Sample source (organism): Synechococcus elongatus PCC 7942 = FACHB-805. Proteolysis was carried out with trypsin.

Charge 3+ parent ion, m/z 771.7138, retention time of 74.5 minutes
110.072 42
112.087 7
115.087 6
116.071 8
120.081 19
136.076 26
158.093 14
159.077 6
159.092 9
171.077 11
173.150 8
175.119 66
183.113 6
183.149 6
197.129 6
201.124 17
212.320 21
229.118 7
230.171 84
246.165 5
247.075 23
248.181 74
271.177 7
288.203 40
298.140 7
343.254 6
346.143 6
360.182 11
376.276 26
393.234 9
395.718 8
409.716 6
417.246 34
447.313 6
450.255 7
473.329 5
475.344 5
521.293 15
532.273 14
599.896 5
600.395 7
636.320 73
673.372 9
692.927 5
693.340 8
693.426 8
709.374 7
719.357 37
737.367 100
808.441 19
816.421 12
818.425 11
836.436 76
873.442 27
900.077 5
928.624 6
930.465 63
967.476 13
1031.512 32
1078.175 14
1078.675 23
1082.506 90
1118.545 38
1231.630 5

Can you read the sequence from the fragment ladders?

Precursor m/z 771.7138, charge 3+, neutral mass 2312.120 Da.

y series, read from the C-terminus, beginning at water plus a proton (19.018):
y1 175.119: +156.101 = R
y2 288.203: +113.084 = L/I
y3 417.246: +129.043 = E
y4 532.273: +115.027 = D
y(n) 816.421: +284.148 = maybe Q + R; order not shown
y(n) 873.442: +57.021 = G
y(n) 930.465: +57.023 = G
y(n) 1031.512: +101.047 = T
y(n) 1118.545: +87.033 = S
y(n) 1231.630: +113.085 = L/I
Interval from the last y ion to the full peptide (MH+): 1081.50 = a gap that this step does not resolve

b series, read from the N-terminus, beginning at a proton (1.007):
b1 393.234: +392.227 = Y with the terminal +229.16
b2 450.255: +57.021 = G
b3 521.293: +71.038 = A
b4 636.320: +115.027 = D
b5 737.367: +101.047 = T
b6 836.436: +99.069 = V
b7 967.476: +131.040 = M
b8 1082.506: +115.030 = D

That gives [TMT6plex]-YGADTVMDLSTGG(284.148 Da)DELR; these steps do not settle the rest. Any L could be I.

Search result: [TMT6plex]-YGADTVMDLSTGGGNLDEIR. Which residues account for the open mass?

Gap 284.148 -> GNL (284.148)
Peptide mass: 2312.116 Da (calculated).

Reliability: high
Fragment assignments:
737.367: b5
1082.506: b8
230.171: cleaved tag
836.436: b6
636.320: b4
175.119: y1
930.465: y9
288.203: y2
1118.545: y11
719.357: b5-H2O
417.246: y3
1031.512: y10
873.442: y8
136.076: imm Y
247.075: internal MD
808.441: a6
201.124: internal TV
521.293: b3
158.093: y1-NH3
532.273: y4
967.476: b7
816.421: y7
818.425: b6-H2O
393.234: b1
229.118: internal DL
709.374: a5
271.177: y2-NH3
450.255: b2
112.087: imm R-NH3
346.143: internal VMD
159.077: internal TG
183.113: internal TV-H2O
1231.630: y12